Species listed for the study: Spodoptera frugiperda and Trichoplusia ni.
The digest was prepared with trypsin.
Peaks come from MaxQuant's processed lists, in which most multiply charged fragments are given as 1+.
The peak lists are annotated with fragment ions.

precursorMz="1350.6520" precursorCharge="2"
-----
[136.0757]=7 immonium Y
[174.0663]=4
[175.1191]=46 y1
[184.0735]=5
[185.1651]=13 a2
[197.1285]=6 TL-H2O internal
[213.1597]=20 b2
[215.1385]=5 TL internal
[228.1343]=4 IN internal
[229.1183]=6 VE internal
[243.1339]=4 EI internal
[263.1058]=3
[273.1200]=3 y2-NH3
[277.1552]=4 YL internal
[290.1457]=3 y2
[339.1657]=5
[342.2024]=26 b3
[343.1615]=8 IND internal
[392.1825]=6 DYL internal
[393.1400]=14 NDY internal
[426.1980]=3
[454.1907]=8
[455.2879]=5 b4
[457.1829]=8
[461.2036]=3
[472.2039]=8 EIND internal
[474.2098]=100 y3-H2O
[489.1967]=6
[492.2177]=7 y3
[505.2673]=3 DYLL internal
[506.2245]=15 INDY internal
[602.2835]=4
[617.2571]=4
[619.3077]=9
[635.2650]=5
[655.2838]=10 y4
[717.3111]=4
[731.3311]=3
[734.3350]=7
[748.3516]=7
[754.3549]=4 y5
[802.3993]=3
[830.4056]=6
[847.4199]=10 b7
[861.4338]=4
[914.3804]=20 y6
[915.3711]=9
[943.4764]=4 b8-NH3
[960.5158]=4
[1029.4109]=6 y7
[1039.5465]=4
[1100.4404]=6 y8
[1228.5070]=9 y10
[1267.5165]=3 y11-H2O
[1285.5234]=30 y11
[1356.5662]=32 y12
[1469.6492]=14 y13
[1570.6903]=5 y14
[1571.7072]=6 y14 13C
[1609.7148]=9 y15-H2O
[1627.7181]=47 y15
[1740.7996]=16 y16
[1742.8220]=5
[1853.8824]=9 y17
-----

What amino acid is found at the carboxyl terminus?
R = arginine.

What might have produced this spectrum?
IVEINDYLLGTLAGGAADC(cam)VYW(ox)DR (90%)

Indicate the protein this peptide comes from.
Proteasome subunit beta (LOC118277502, A0A2H1W5W8, Spodoptera frugiperda), residues 107 to 130 (other genes whose proteins hold it: 1).

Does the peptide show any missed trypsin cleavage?
None were missed.